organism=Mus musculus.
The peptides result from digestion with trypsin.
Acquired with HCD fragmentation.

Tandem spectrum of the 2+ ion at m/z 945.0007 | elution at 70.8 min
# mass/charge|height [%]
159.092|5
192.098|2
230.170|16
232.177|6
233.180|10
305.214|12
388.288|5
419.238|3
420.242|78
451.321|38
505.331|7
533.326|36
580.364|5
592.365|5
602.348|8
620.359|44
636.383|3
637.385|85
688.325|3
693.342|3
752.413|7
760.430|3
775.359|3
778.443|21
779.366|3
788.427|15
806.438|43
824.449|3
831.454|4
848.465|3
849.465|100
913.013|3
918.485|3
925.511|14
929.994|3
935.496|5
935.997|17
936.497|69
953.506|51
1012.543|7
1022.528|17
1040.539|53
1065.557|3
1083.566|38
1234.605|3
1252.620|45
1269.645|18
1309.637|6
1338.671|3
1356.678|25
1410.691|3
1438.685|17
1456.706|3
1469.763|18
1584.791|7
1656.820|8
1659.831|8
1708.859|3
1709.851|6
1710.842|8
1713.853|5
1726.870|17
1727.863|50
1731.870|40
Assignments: 451.32 y1 +K[+304.2071] | 580.36 y2 +E | 637.39 y3 +G | 752.41 y4 +N[+0.9840] | 849.47 y5 +P | 936.50 y6 +S | 1083.57 y7 +F | 1269.65 y8 +W | 1356.68 y9 +S | 1469.76 y10 +I | 420.24 b1 +[+304.2071]-D | 533.33 b2 +I | 620.36 b3 +S | 806.44 b4 +W | 953.51 b5 +F | 1040.54 b6 +S | 1252.62 b8 +PN[+0.9840] | 1309.64 b9 +G | 1438.69 b10 +E | 831.45 y5-H2O | 918.49 y6-H2O | 1065.56 y7-H2O | 1338.67 y9-H2O | 602.35 b3-H2O | 788.43 b4-H2O | 935.50 b5-H2O | 1022.53 b6-H2O | 1234.61 b8-H2O | 505.33 a2 | 592.37 a3 | 778.44 a4 | 925.51 a5 | 1012.54 a6 | 1410.69 a10 | 936.00 p-H2O^2 | 159.09 Imm-W | 305.21 intact tag
Hits:
1) [+304.2071]-DISWFSPN[+0.9840]GEK[+304.2071], 0.99
Formula: C74[13C]14H131N15[15N]4O26
Precursor error: +0.3 ppm
Matched intensity: 80%
Cleavages seen: 10 of 10
Residues whose order the peaks leave open: none